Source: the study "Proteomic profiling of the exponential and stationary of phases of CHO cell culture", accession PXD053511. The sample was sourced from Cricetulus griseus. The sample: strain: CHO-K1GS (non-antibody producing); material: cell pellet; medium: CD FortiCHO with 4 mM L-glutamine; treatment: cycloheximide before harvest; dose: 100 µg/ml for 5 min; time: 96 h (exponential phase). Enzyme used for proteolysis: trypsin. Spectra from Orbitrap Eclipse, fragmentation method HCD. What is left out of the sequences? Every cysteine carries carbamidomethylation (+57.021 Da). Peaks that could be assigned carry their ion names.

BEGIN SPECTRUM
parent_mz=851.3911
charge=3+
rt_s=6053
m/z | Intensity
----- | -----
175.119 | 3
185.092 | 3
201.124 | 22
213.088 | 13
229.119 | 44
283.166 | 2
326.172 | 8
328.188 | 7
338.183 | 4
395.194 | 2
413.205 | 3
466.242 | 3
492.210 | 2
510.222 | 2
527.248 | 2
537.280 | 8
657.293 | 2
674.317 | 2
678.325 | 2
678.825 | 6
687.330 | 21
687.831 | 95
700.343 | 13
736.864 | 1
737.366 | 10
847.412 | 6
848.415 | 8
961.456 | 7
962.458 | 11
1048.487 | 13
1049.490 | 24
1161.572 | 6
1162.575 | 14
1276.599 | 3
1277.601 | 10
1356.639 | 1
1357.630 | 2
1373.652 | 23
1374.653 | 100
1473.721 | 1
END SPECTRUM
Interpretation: no peptide assigned
Precursor neutral mass: 2551.151 Da